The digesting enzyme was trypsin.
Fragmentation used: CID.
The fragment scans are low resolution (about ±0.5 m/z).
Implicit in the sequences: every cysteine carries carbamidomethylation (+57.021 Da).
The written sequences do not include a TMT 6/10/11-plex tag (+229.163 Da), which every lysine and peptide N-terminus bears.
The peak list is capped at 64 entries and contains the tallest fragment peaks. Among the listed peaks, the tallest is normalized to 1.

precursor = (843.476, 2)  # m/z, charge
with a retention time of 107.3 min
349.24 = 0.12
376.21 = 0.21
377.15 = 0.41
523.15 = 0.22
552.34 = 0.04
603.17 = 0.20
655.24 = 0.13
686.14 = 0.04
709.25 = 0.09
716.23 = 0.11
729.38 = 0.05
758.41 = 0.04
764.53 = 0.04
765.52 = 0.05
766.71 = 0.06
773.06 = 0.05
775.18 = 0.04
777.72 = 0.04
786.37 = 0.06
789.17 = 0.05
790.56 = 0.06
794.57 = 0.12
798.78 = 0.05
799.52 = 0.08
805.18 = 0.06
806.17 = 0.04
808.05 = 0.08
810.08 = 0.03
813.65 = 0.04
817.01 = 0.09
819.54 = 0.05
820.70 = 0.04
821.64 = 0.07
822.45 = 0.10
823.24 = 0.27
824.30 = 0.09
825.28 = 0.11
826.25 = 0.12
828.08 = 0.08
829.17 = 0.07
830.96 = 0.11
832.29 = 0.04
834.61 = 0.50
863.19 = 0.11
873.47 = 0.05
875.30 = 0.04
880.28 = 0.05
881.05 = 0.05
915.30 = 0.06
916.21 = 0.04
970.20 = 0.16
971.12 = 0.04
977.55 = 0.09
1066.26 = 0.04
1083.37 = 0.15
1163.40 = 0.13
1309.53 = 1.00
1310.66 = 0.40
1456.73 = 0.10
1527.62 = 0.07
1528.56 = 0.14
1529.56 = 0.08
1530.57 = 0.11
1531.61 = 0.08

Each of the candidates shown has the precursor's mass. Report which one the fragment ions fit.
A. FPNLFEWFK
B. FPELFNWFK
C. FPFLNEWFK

Answer B: FPELFNWFK. Matched fragment ions of the b and y series: 9 for A, 14 for B and 9 for C.

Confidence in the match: 0.99
What each peak is: 1309.53 y8, 834.61 prec-H2O 2+, 377.15 b1, 1310.66 y8 13C, 823.24 y4, 523.15 y2, 376.21 y1, 603.17 b3, 1083.37 y6, 1163.40 b7, 655.24 y8 2+, 863.19 b5, 716.23 b4, 709.25 y3, 824.30 y4 13C